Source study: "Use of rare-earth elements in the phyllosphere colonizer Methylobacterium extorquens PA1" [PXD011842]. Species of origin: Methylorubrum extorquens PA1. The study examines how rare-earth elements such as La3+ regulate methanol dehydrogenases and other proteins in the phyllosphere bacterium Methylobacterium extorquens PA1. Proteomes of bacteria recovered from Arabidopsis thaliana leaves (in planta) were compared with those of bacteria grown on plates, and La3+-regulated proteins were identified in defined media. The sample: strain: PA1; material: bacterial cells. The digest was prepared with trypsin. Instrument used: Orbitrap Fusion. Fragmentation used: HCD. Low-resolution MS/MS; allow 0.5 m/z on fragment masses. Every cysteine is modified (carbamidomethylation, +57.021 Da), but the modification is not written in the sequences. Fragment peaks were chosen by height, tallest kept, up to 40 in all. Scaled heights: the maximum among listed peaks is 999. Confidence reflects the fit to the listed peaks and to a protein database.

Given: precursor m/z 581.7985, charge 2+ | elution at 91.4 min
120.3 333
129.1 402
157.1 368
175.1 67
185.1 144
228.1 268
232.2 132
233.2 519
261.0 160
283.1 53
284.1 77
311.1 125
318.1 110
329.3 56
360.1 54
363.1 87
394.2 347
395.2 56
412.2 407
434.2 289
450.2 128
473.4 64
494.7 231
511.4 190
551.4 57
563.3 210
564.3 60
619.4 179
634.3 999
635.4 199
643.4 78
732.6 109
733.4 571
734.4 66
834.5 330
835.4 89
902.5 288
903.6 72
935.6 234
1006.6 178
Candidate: (carb)-IATTVAEAMGR
Estimated probability: 90%
Modified residues: carbamylation on the N-terminus
Calculated mass: 1161.5812 Da
Mass error: +1.1 ppm
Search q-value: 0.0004
Measured neutral mass: 1161.582 Da
Order not shown by the fragments: none
Fragment ions: y1 (175.1); y2 (232.2); y3 (363.1); y4 (434.2); y5 (563.3); y6 (634.3); y7 (733.4); y8 (834.5); y9 (935.6); y10 (1006.6); b1 (157.1); b2 (228.1); b3 (329.3); y10-H2O²⁺ (494.7); b3-H2O (311.1); b5-H2O (511.4); a1 (129.1); y5 13C (564.3); y6 13C (635.4); y7 13C (734.4); y8 13C (835.4)